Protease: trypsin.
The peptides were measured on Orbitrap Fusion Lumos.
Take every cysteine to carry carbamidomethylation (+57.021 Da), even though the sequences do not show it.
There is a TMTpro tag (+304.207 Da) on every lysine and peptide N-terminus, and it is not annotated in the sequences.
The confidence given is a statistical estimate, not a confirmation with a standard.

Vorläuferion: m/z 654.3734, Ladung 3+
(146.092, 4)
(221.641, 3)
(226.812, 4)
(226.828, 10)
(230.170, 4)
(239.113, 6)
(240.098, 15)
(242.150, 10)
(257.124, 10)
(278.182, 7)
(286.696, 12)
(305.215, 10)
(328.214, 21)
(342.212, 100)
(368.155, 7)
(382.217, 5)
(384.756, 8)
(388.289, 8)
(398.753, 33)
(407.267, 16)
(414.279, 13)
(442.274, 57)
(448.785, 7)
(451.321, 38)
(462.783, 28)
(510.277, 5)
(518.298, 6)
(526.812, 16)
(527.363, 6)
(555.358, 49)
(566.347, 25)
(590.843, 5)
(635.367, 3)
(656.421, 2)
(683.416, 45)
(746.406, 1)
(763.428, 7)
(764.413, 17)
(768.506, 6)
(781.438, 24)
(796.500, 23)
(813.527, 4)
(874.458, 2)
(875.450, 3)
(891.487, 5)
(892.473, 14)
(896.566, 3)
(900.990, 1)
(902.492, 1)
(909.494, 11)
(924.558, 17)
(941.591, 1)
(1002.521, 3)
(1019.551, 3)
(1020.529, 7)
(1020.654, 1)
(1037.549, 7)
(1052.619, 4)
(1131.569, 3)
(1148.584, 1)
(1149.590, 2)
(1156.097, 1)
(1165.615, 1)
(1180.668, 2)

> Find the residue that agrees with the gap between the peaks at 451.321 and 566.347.
It works out to 115.026, which fits aspartate (D) (residue mass 115.027).

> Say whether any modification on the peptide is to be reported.
No reportable modification.

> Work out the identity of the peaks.
451.321  y_1
566.347  y_2
781.438  y_4
909.494  y_5
1037.549  y_6
1165.615  y_7
442.274  b_1
221.641  b_1^2+
555.358  b_2
278.182  b_2^2+
683.416  b_3
342.212  b_3^2+
796.500  b_4
398.753  b_4^2+
924.558  b_5
462.783  b_5^2+
1052.619  b_6
526.812  b_6^2+
1180.668  b_7
590.843  b_7^2+
635.367  y_3-18
763.428  y_4-18
764.413  y_4-17
382.217  y_4-18^2+
891.487  y_5-18
892.473  y_5-17
1019.551  y_6-18
1020.529  y_6-17
510.277  y_6-18^2+
1148.584  y_7-17
518.298  b_6-17^2+
414.279  a_1
527.363  a_2
768.506  a_4
896.566  a_5
242.150  int. LQ
257.124  int. QQ
305.215  intact tag

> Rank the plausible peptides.
HLQLQQQQSDK
Conf.: 99%

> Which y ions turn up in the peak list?
y1, y2, y4, y5, y6 and y7.

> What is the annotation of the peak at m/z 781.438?
That peak, m/z 781.438, is y_4: the last 4 residues (QSDK), charge 1+.